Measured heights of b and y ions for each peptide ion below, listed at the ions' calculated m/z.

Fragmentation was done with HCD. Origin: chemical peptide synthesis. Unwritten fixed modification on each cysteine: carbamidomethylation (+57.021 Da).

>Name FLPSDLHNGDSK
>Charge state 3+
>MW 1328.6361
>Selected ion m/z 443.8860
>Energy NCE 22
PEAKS
(147.113, 2) = y(1)
(234.145, 8) = y(2)
(261.160, 12) = b(2)
(385.693, 1) = y(7)(2+)
(406.193, 1) = y(4)
(486.723, 3) = y(9)(2+)
(520.236, 2) = y(5)
(535.249, 100) = y(10)(2+)
(591.791, 2) = y(11)(2+)
(657.295, 2) = y(6)
(770.379, 1) = y(7)
(885.406, 1) = y(8)
(972.438, 2) = y(9)

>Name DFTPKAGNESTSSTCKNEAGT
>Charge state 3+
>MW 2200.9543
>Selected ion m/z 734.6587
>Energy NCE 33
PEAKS
(120.066, 56) = y(1)
(177.087, 40) = y(2)
(248.124, 4) = y(3)
(263.103, 100) = b(2)
(364.150, 56) = b(3)
(377.167, 3) = y(4)
(390.171, 4) = y(7)(2+)
(440.695, 4) = y(8)(2+)
(480.725, 3) = b(9)(2+)
(619.305, 15) = y(6)
(779.335, 24) = y(7)
(807.339, 11) = y(16)(2+)
(831.400, 13) = b(8)
(880.383, 19) = y(8)
(913.405, 11) = b(17)(2+)
(919.913, 7) = y(18)(2+)
(960.442, 25) = b(9)
(967.415, 17) = y(9)
(977.926, 18) = b(18)(2+)
(1013.445, 6) = b(19)(2+)
(1047.474, 8) = b(10)
(1054.447, 16) = y(10)
(1148.522, 4) = b(11)
(1155.495, 5) = y(11)
(1235.554, 5) = b(12)

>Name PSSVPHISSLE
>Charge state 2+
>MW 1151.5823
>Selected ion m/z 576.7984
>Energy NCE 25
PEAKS
(148.060, 29) = y(1)
(185.092, 28) = b(2)
(261.145, 24) = y(2)
(272.124, 13) = b(3)
(303.156, 6) = b(6)(2+)
(348.177, 3) = y(3)
(359.698, 8) = b(7)(2+)
(371.193, 28) = b(4)
(403.214, 15) = b(8)(2+)
(435.209, 28) = y(4)
(446.730, 29) = b(9)(2+)
(468.245, 3) = b(5)
(503.272, 27) = b(10)(2+)
(548.293, 12) = y(5)
(605.304, 18) = b(6)
(685.352, 9) = y(6)
(718.388, 43) = b(7)
(782.404, 100) = y(7)
(805.420, 11) = b(8)
(881.473, 9) = y(8)
(892.452, 14) = b(9)
(968.505, 45) = y(9)
(1005.536, 22) = b(10)
(1055.537, 52) = y(10)

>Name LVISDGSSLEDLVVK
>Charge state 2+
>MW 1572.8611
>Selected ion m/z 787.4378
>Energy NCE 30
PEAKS
(147.113, 13) = y(1)
(213.160, 100) = b(2)
(246.181, 10) = y(2)
(326.244, 13) = b(3)
(345.250, 5) = y(3)
(413.276, 4) = b(4)
(458.334, 9) = y(4)
(528.303, 2) = b(5)
(573.361, 8) = y(5)
(624.820, 2) = y(12)(2+)
(672.356, 5) = b(7)
(681.362, 8) = y(13)(2+)
(702.403, 9) = y(6)
(815.487, 7) = y(7)
(902.519, 14) = y(8)
(989.551, 11) = y(9)
(1046.573, 24) = y(10)
(1116.542, 4) = b(11)
(1161.600, 24) = y(11)
(1248.632, 58) = y(12)
(1361.716, 31) = y(13)

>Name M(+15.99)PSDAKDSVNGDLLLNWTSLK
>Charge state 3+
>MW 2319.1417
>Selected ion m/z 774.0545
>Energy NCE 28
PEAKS
(147.113, 25) = y(1)
(245.095, 24) = b(2)
(260.197, 21) = y(2)
(347.229, 12) = y(3)
(448.277, 9) = y(4)
(617.256, 37) = b(12)(2+)
(634.356, 16) = y(5)
(673.798, 19) = b(13)(2+)
(730.340, 51) = b(14)(2+)
(748.399, 69) = y(6)
(843.904, 45) = b(16)(2+)
(861.483, 100) = y(7)
(974.567, 61) = y(8)
(995.018, 12) = y(18)(2+)
(1038.534, 17) = y(19)(2+)
(1087.060, 9) = y(20)(2+)
(1202.678, 8) = y(10)
(1259.699, 13) = y(11)
(1373.742, 15) = y(12)

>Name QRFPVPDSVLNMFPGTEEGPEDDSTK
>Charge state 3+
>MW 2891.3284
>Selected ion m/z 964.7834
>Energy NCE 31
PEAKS
(147.113, 4) = y(1)
(248.160, 3) = y(2)
(285.167, 5) = b(2)
(335.193, 6) = y(3)
(363.208, 1) = b(6)(2+)
(420.722, 1) = b(7)(2+)
(432.235, 5) = b(3)
(450.219, 8) = y(4)
(464.238, 12) = b(8)(2+)
(513.772, 22) = b(9)(2+)
(565.246, 5) = y(5)
(570.314, 22) = b(10)(2+)
(627.336, 45) = b(11)(2+)
(628.357, 58) = b(5)
(681.289, 73) = y(13)(2+)
(692.856, 33) = b(12)(2+)
(725.409, 1) = b(6)
(754.823, 17) = y(14)(2+)
(766.390, 5) = b(13)(2+)
(791.342, 13) = y(7)
(840.436, 11) = b(7)
(848.363, 31) = y(8)
(927.468, 9) = b(8)
(977.406, 13) = y(9)
(1026.537, 20) = b(9)
(1106.448, 7) = y(10)
(1139.621, 10) = b(10)
(1207.496, 6) = y(11)
(1253.664, 9) = b(11)
(1264.518, 12) = y(12)
(1361.570, 100) = y(13)
(1384.704, 10) = b(12)
(1508.639, 11) = y(14)
(1531.773, 18) = b(13)
(1639.679, 2) = y(15)
(1753.722, 2) = y(16)

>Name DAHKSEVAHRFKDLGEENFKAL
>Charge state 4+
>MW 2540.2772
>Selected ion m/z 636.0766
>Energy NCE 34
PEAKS
(132.102, 77) = y(1)
(187.071, 26) = b(2)
(203.139, 80) = y(2)
(280.140, 5) = b(8)(3+)
(296.676, 4) = y(5)(2+)
(324.130, 100) = b(3)
(331.234, 39) = y(3)
(384.188, 5) = b(7)(2+)
(419.706, 3) = b(8)(2+)
(452.225, 36) = b(4)
(469.581, 8) = b(12)(3+)
(478.302, 13) = y(4)
(488.236, 4) = b(9)(2+)
(507.923, 20) = b(13)(3+)
(539.257, 13) = b(5)
(545.618, 36) = b(14)(3+)
(564.625, 14) = b(15)(3+)
(566.286, 11) = b(10)(2+)
(592.313, 18) = y(15)(3+)
(607.639, 24) = b(16)(3+)
(639.821, 4) = b(11)(2+)
(650.654, 33) = b(17)(3+)
(668.300, 17) = b(6)
(688.668, 37) = b(18)(3+)
(697.360, 9) = y(18)(3+)
(703.868, 17) = b(12)(2+)
(721.388, 13) = y(6)
(737.691, 24) = b(19)(3+)
(740.059, 7) = y(19)(3+)
(761.381, 34) = b(13)(2+)
(767.368, 12) = b(7)
(780.389, 10) = b(20)(3+)
(809.424, 43) = y(21)(3+)
(817.924, 13) = b(14)(2+)
(838.405, 8) = b(8)
(846.434, 10) = b(15)(2+)
(907.452, 13) = y(8)
(910.956, 10) = b(16)(2+)
(975.464, 17) = b(9)
(975.477, 17) = b(17)(2+)
(1032.498, 25) = b(18)(2+)
(1106.032, 9) = b(19)(2+)

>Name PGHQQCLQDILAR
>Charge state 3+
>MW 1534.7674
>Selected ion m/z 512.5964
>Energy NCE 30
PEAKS
(155.081, 5) = b(2)
(175.119, 22) = y(1)
(180.124, 1) = y(3)(2+)
(210.603, 2) = b(4)(2+)
(236.666, 2) = y(4)(2+)
(246.156, 17) = y(2)
(274.632, 12) = b(5)(2+)
(292.140, 13) = b(3)
(354.648, 57) = b(6)(2+)
(358.208, 5) = y(6)(2+)
(359.240, 46) = y(3)
(411.190, 24) = b(7)(2+)
(414.751, 2) = y(7)(2+)
(420.199, 27) = b(4)
(472.324, 38) = y(4)
(475.219, 28) = b(8)(2+)
(494.766, 4) = y(8)(2+)
(532.733, 40) = b(9)(2+)
(548.258, 14) = b(5)
(558.795, 3) = y(9)(2+)
(587.351, 100) = y(5)
(708.288, 19) = b(6)
(715.410, 59) = y(6)
(719.865, 3) = y(12)(2+)
(821.372, 16) = b(7)
(828.494, 9) = y(7)
(988.524, 4) = y(8)
(1064.458, 4) = b(9)

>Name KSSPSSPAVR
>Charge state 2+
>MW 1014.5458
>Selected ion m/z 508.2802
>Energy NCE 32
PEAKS
(175.119, 9) = y(1)
(216.134, 18) = b(2)
(303.166, 14) = b(3)
(357.201, 12) = y(7)(2+)
(713.394, 84) = y(7)
(800.426, 61) = y(8)
(887.458, 100) = y(9)

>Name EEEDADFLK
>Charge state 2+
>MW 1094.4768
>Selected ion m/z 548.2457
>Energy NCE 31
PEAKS
(147.113, 80) = y(1)
(259.092, 18) = b(2)
(260.197, 47) = y(2)
(407.265, 47) = y(3)
(522.292, 57) = y(4)
(593.329, 75) = y(5)
(708.356, 100) = y(6)
(837.399, 91) = y(7)
(966.441, 9) = y(8)

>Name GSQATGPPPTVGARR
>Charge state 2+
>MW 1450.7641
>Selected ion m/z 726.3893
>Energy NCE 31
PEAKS
(145.061, 4) = b(2)
(175.119, 62) = y(1)
(273.119, 44) = b(3)
(344.156, 38) = b(4)
(427.254, 10) = y(8)(2+)
(445.204, 21) = b(5)
(459.279, 10) = y(4)
(475.780, 100) = y(9)(2+)
(502.226, 14) = b(6)
(504.291, 60) = y(10)(2+)
(554.815, 31) = y(11)(2+)
(590.333, 38) = y(12)(2+)
(654.363, 15) = y(13)(2+)
(756.448, 11) = y(7)
(853.500, 22) = y(8)
(950.553, 41) = y(9)
(1007.574, 47) = y(10)
(1108.622, 25) = y(11)
(1179.659, 10) = y(12)
(1277.660, 37) = b(14)

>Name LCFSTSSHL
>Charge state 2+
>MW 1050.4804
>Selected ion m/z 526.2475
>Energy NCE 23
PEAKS
(132.102, 1) = y(1)
(269.161, 3) = y(2)
(274.122, 62) = b(2)
(356.193, 2) = y(3)
(389.690, 1) = y(7)(2+)
(421.190, 8) = b(3)
(443.225, 5) = y(4)
(460.700, 6) = b(8)(2+)
(469.705, 34) = y(8)(2+)
(544.273, 7) = y(5)
(631.305, 29) = y(6)
(778.373, 100) = y(7)
(920.393, 1) = b(8)
(938.404, 12) = y(8)

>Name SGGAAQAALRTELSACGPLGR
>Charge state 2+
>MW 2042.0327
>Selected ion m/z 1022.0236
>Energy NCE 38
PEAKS
(175.119, 100) = y(1)
(202.082, 67) = b(3)
(273.119, 56) = b(4)
(344.156, 75) = b(5)
(442.277, 39) = y(4)
(499.299, 39) = y(5)
(543.252, 24) = b(7)
(817.398, 46) = y(8)
(883.474, 27) = b(10)
(930.483, 76) = y(9)
(984.522, 28) = b(11)
(1059.525, 44) = y(10)
(1113.565, 68) = b(12)
(1160.573, 57) = y(11)
(1544.749, 28) = b(16)
(1601.770, 42) = b(17)